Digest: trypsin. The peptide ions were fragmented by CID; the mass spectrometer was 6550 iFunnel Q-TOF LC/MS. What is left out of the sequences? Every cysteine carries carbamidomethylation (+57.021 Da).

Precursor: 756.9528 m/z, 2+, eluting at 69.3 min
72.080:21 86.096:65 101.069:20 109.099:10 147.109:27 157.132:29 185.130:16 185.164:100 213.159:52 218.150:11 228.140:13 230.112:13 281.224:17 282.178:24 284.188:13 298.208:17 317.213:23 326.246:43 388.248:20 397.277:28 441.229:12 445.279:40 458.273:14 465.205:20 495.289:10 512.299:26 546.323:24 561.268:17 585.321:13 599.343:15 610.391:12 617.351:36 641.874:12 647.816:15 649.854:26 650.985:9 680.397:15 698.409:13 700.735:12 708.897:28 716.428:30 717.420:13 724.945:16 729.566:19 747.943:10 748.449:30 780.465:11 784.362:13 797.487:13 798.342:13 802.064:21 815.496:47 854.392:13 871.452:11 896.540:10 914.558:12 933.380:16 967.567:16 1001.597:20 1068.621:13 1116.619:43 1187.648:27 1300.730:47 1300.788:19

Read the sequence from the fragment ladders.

Taking the precursor at m/z 756.9528 with its charge of 2+, we get a neutral mass of 1511.891 Da.

For the y series, read from the C-terminus and start from water plus a proton (19.018):
y1 147.109: +128.091 = K
y2 218.150: +71.041 = A
y3 317.213: +99.063 = V
y4 388.248: +71.035 = A
y5 445.279: +57.031 = G
y6 546.323: +101.044 = T
y7 617.351: +71.028 = A
y8 716.428: +99.077 = V
y9 815.496: +99.068 = V
y10 914.558: +99.062 = V
y11 1001.597: +87.039 = S
y12 1116.619: +115.022 = D
y13 1187.648: +71.029 = A
y14 1300.730: +113.082 = L/I
From the final y ion to the whole peptide (MH+): 212.17 = a mass that would fit L/I + V

b fragments, read from the N-terminus, starting with one proton (1.007):
b2 213.159: +212.152 = a mass that would fit L/I + V
b3 326.246: +113.087 = L/I
b4 397.277: +71.031 = A
b5 512.299: +115.022 = D
b6 599.343: +87.044 = S
b7 698.409: +99.066 = V
b8 797.487: +99.078 = V
b9 896.540: +99.053 = V
b10 967.567: +71.027 = A
b11 1068.621: +101.054 = T

The steps fix <gap 212.152>LADSVVVATGAVAK, where a mass stands for residues that they leave open. I and L are not distinguished.

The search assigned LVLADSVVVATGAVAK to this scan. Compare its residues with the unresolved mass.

212.152 = LV (calculated 212.152)
Calculated mass 1511.892 Da; observed 1511.891 Da.

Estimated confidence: very high, 99%
Explained peaks:
185.164	a2
86.096	immonium L/I
213.159	b2
1300.730	y14
815.496	y9
1116.619	y12
326.246	b3
445.279	y5
617.351	y7
748.449	p-NH3(2+)
716.428	y8
397.277	b4
147.109	y1
1187.648	y13
512.299	b5
546.323	y6
317.213	y3
72.080	immonium V
1001.597	y11
388.248	y4
967.567	b10
680.397	b7-H2O
599.343	b6
585.321	y13-H2O(2+)
698.409	b7
230.112	int. ATG
1068.621	b11
797.487	b8
641.874	y14-H2O(2+)
914.558	y10
218.150	y2
747.943	p-H2O(2+)
896.540	b9